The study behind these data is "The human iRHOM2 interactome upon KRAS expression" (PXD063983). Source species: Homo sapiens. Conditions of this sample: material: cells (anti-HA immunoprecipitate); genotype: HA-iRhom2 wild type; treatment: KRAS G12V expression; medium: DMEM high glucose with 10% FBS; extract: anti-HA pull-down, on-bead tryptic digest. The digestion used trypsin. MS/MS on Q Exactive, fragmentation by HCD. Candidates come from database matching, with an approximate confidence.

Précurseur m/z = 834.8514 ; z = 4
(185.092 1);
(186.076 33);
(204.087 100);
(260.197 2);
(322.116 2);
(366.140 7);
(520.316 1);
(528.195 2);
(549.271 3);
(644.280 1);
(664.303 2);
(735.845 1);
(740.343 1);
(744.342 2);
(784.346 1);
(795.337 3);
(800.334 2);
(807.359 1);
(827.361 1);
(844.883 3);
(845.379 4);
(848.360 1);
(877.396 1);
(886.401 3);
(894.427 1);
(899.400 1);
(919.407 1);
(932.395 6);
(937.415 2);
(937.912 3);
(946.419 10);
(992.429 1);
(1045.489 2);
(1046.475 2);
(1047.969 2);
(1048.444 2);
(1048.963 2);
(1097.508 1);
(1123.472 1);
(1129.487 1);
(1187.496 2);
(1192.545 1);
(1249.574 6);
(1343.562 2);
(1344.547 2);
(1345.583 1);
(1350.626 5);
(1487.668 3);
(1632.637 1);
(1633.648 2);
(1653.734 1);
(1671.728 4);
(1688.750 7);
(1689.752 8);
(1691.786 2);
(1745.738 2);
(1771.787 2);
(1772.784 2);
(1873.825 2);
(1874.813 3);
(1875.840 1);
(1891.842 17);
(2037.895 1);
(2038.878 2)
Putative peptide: SN(HexNAc5Hex3Fuc1)HTGFLHMDC(cam)EIK (prob. 90%)
PTMs: an N-glycan of composition HexNAc5Hex3Fuc1 on N2 and carbamidomethylation on C11; Chemical formula: C135H214N26O67S2; Theoretical neutral mass: 3335.3579 Da; Precursor error: +5.6 ppm; Explained intensity: 79%; Cleavages seen: 10 of 13; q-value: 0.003; Residues whose order the peaks leave open: S1-N2, C11-E12, I13-K14
Fragment assignments: 186.076 ox HexNAc-H2O, 204.087 ox HexNAc, 260.197 y2, 322.116 b3-NH3, 366.140 ox HexHexNAc, 528.195 ox Hex2HexNAc, 549.271 y4, 644.280 b6, 664.303 y5, 740.343 b7-NH3, 744.342 y12++, 795.337 y6, 844.883 Y0++, 845.379 Y0++ isotope, 877.396 b8-NH3, 894.427 b8, 932.395 y7, 946.419 Y1++, 1045.489 y8, 1047.969 Y2++, 1123.472 b10-NH3, 1192.545 y9, 1249.574 y10, 1350.626 y11, 1487.668 y12, 1688.750 Y0, 1689.752 Y0 isotope, 1891.842 Y1, 2037.895 Y1+Fuc